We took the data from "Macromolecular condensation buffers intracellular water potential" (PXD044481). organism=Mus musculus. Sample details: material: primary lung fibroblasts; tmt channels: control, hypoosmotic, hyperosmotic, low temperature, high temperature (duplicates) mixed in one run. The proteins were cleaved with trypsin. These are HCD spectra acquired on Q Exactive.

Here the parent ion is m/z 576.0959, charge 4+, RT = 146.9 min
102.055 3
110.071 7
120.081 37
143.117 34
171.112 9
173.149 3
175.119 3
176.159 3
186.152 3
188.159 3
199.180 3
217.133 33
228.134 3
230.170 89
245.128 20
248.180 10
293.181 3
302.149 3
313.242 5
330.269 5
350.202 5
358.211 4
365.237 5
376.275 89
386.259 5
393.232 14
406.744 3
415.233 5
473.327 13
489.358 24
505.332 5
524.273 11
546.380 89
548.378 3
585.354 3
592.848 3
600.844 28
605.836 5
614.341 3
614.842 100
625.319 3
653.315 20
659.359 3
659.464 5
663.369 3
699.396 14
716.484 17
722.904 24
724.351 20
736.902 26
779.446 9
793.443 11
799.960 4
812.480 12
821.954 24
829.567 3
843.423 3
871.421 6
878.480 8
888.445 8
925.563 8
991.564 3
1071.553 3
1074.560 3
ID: (+229.16)-YMEAFK(+229.16)PFLGIGLK(+229.16) (prob. 99%)
Mods: a TMT 6/10/11-plex tag on the N-terminus, a TMT 6/10/11-plex tag on K6 and a TMT 6/10/11-plex tag on K14
Monoisotopic mass: 2300.3575 Da
Share of listed intensity explained: 77%
Bonds covered: 13 of 13
From protein: Importin subunit beta-1 (Kpnb1, P70168)
Position in protein: 646-659
Peak assignments: 614.842 is b6++, 230.170 is cleaved tag, 546.380 is y3, 376.275 is y1, 120.081 is immonium F, 143.117 is int LG-CO, 217.133 is int PF-CO, 736.902 is b8++, 489.358 is y2, 821.954 is b10++, 245.128 is int PF, 724.351 is b4, 653.315 is b3, 716.484 is y5, 393.232 is b1, 524.273 is b2, 793.443 is b9++, 171.112 is int LG, 871.421 is b5, 605.836 is b6-H2O++, 415.233 is int PFLG, 505.332 is int FK(+229.16), 659.464 is y4, 365.237 is a1, 358.211 is int PFL, 228.134 is int GIG, 663.369 is b7++, 625.319 is a3, 102.055 is immonium E, 829.567 is y6, 843.423 is a5